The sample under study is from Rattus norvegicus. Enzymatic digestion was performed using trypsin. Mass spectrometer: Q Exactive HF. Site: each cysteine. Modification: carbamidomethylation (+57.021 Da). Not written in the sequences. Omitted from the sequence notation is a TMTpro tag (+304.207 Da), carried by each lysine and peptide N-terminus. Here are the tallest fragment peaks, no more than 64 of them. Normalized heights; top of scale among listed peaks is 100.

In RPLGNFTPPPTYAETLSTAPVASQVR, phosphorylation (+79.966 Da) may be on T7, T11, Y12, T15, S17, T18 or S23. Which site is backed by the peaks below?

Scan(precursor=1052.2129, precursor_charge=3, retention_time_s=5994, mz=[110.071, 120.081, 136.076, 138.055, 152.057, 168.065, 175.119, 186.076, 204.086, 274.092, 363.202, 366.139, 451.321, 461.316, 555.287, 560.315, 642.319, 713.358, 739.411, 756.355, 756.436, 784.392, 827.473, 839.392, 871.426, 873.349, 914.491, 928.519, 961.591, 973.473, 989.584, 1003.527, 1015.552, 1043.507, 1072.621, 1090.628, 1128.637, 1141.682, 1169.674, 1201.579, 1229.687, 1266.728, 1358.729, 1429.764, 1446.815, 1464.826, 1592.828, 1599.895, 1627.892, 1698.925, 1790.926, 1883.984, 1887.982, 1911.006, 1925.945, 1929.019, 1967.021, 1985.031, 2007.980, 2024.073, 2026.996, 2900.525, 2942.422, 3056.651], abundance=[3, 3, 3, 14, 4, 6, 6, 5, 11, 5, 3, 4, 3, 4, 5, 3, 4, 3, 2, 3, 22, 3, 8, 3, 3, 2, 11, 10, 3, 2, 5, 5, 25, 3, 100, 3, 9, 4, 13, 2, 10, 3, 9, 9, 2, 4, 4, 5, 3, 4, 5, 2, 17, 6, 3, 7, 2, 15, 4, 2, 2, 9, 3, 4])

The residue carrying it is T7: RPLGNFT[Phospho]PPPTYAETLSTAPVASQVR. On the basis of y17 at 1790.926, y18 at 1887.982 and y19 at 1985.031, the site that fits is T7, not T11. T7, not Y12, is consistent with y17 at 1790.926, y18 at 1887.982 and y19 at 1985.031. y12 at 1229.687, y18 at 1887.982 and y19 at 1985.031 can be explained by T7 but not by T15.

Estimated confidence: near certain, 99%
Peak labels: y1 = 175.119; y5 = 560.315; y7 = 756.436; y8 = 827.473; y9 = 928.519; y10 = 1015.552; y11 = 1128.637; y12 = 1229.687; y13 = 1358.729; y14 = 1429.764; y15 = 1592.828; y17 = 1790.926; y18 = 1887.982; y19 = 1985.031; b1 = 461.316; b6 = 989.584; b14 = 1925.945; b15 = 2026.996; y7-NH3 = 739.411; y19-H2O = 1967.021; b7-H3PO4 = 1072.621; b8-H3PO4 = 1169.674; b9-H3PO4 = 1266.728; b11-H3PO4 = 1464.826; b12-H3PO4 = 1627.892; b13-H3PO4 = 1698.925; b14-H3PO4^2+ = 914.491; b15-H3PO4 = 1929.019; a6 = 961.591; imm F = 120.081; imm Y = 136.076